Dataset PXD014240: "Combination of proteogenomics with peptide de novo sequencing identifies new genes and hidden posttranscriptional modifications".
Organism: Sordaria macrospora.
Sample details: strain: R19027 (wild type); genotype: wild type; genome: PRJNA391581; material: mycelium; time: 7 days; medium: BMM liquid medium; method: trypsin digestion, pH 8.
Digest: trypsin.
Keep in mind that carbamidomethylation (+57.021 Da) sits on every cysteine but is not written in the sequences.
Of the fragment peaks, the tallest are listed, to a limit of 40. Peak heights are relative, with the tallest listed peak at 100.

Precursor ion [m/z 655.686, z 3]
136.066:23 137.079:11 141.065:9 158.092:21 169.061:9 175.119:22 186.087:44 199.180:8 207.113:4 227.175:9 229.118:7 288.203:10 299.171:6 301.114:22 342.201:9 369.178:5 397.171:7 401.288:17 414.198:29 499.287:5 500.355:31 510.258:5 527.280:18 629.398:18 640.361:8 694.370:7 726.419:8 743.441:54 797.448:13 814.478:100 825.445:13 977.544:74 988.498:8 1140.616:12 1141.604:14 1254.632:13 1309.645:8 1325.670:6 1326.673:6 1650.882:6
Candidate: NADLILANYYANEVLLR (prob. 99%)
Chemical formula: C89H141N23O27
Matched intensity: 82%
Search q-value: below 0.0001
Taxon: Sordaria macrospora
Observed mass: 1964.036 Da
Residues whose order the peaks leave open: N1-A2, A7-N8
Identified fragments: 175.12 [y1 +R]; 288.20 [y2 +L]; 401.29 [y3 +L]; 500.36 [y4 +V]; 629.40 [y5 +E]; 743.44 [y6 +N]; 814.48 [y7 +A]; 977.54 [y8 +Y]; 186.09 [b2 +NA]; 301.11 [b3 +D]; 414.20 [b4 +L]; 527.28 [b5 +I]; 640.36 [b6 +L]; 825.45 [b8 +AN]; 726.42 [y6-NH3]; 797.45 [y7-NH3]; 169.06 [b2-NH3]; 397.17 [b4-NH3]; 510.26 [b5-NH3]; 694.37 [b7-NH3]; 158.09 [a2]; 499.29 [a5]; 199.18 [int(LI-CO)]; 227.18 [int(LI)]; 229.12 [int(DL)]; 299.17 [int(LAN)]; 342.20 [int(DLI)]